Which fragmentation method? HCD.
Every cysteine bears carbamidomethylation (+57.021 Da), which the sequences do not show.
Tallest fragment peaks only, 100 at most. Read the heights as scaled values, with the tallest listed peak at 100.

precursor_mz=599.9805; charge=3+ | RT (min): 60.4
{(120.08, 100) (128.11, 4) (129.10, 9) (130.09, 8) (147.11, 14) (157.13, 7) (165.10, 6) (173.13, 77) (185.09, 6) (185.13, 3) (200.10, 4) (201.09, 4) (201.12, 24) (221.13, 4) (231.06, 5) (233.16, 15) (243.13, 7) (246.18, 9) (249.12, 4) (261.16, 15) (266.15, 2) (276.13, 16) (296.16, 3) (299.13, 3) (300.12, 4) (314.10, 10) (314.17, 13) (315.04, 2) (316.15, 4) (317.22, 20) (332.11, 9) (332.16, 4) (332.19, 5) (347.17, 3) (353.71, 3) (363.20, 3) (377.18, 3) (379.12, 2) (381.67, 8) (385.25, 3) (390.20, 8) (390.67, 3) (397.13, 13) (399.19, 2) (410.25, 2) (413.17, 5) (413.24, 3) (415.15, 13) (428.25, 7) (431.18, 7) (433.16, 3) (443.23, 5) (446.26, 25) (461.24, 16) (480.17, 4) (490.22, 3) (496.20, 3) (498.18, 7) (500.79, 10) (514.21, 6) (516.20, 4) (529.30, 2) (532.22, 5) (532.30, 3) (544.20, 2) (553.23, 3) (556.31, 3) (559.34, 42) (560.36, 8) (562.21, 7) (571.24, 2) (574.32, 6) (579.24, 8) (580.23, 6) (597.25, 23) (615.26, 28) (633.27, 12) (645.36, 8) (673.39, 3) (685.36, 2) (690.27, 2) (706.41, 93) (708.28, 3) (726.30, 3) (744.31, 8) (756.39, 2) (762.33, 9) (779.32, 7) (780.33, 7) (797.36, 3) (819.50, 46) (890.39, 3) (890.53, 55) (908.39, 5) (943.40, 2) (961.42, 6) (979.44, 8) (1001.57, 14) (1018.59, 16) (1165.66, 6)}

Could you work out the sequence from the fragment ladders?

The uncharged mass of the precursor at m/z 599.9805 (3+) is 1796.920 Da.

y ladder as read from the C-terminus, with water plus a proton (19.018) as the base:
y1 147.11: +128.09 = K
y2 246.18: +99.07 = V
y3 317.22: +71.04 = A
y4 446.26: +129.04 = E
y5 559.34: +113.08 = L/I
y6 706.41: +147.07 = F
y7 819.50: +113.09 = L/I
y8 890.53: +71.03 = A
y9 1018.59: +128.06 = Q
y10 1165.66: +147.07 = F
What remains between the final y ion and the whole peptide (MH+)? 632.27 = a stretch that the mass alone does not identify

Starting from a proton (1.007), the b series reads from the N-terminus:
b2 201.12: +200.11 = a gap, perhaps L/I + S, or T + V
b3 316.15: +115.03 = D
b4 431.18: +115.03 = D
b5 532.22: +101.04 = T
b6 633.27: +101.05 = T
b7 780.33: +147.06 = F
b8 908.39: +128.06 = Q
b9 979.44: +71.05 = A

Sequence with mass gaps: {200.11}DDTTFQALFLEAVK. Leu and Ile weigh the same, so both are written L.

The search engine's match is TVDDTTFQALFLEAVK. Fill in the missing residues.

- TV: calculated 200.116, observed 200.11
The whole peptide comes to 1796.920 Da, against 1796.920 measured.

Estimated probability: 0.99
Fragment ions: y1 = 147.11, y2 = 246.18, y3 = 317.22, y4 = 446.26, y5 = 559.34, y6 = 706.41, y6++ = 353.71, y7 = 819.50, y7++ = 410.25, y8 = 890.53, y9 = 1018.59, y10 = 1165.66, b2 = 201.12, b3 = 316.15, b4 = 431.18, b5 = 532.22, b6 = 633.27, b7 = 780.33, b8 = 908.39, b9 = 979.44, y1-H2O = 129.10, y1-NH3 = 130.09, y4-H2O = 428.25, y9-NH3 = 1001.57, y9-H2O++ = 500.79, y10-H2O++ = 574.32, b4-H2O = 413.17, b5-H2O = 514.21, b6-H2O = 615.26, b7-H2O = 762.33, b8-H2O = 890.39, b9-H2O = 961.42, a2 = 173.13, int. AL-CO = 157.13, int. AL = 185.13, int. QA = 200.10, int. EA = 201.09, int. TF-CO = 221.13, int. DD = 231.06, int. LF-CO = 233.16, int. LE = 243.13, int. TF = 249.12, int. LF = 261.16, int. FQ = 276.13, int. LEA-H2O = 296.16, int. DDT-H2O = 314.10, int. LEA = 314.17, int. DDT = 332.11, int. FQA = 347.17, int. TFQ = 377.18, int. FLE = 390.20, int. DDTT = 433.16, int. FLEA = 461.24, imm F = 120.08